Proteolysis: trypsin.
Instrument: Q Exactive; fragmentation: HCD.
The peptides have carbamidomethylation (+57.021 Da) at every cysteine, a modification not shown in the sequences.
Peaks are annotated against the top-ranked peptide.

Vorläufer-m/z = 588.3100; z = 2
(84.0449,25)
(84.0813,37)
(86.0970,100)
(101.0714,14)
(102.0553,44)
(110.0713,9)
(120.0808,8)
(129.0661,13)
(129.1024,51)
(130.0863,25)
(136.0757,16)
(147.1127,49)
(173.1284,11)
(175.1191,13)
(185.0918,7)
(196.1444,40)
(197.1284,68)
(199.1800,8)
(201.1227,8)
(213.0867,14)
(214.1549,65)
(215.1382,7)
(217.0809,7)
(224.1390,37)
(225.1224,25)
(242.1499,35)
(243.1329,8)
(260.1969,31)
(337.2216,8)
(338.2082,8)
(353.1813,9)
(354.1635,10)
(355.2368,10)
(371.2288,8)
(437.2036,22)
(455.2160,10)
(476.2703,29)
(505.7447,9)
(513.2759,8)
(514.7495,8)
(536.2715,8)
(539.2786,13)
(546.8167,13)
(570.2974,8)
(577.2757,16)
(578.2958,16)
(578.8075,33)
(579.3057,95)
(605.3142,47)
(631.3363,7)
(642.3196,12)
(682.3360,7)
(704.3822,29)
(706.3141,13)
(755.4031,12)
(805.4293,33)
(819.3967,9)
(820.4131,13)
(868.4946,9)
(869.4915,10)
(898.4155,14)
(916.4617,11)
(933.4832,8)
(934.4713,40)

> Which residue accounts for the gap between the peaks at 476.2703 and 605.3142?
The difference is 129.0439, which corresponds to glutamate (E), residue mass 129.0426.

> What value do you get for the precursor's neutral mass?
1174.605 Da; that is (m/z − 1.00728) times 2.

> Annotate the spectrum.
147.1127 [y1 +K], 260.1969 [y2 +L], 476.2703 [y4 +SE], 605.3142 [y5 +E], 704.3822 [y6 +V], 805.4293 [y7 +T], 934.4713 [y8 +E], 242.1499 [b2 +QL], 129.1024 [y1-H2O], 130.0863 [y1-NH3], 371.2288 [y3-H2O], 916.4617 [y8-H2O], 224.1390 [b2-H2O], 225.1224 [b2-NH3], 353.1813 [b3-H2O], 354.1635 [b3-NH3], 455.2160 [b4-NH3], 682.3360 [b6-H2O], 898.4155 [b8-H2O], 101.0714 [a1], 214.1549 [a2], 579.3057 [p-H2O^2], 173.1284 [int. TV-CO], 201.1227 [int. TV], 215.1382 [int. LE-CO], 217.0809 [int. ES], 243.1329 [int. LE], 84.0449 [imm. E-H2O], 84.0813 [imm. K-NH3], 86.0970 [imm. L/I], 102.0553 [imm. E]

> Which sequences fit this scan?
QLETVESELK
Conf.: 0.99

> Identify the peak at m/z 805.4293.
m/z 805.4293: y7, the last 7 residues (TVESELK), charge 1+.

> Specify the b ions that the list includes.
b2.

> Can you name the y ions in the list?
y1, y2, y4, y5, y6, y7 and y8.

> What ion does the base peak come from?
m/z 86.0970 represents imm. L/I, namely the immonium ion of leucine or isoleucine.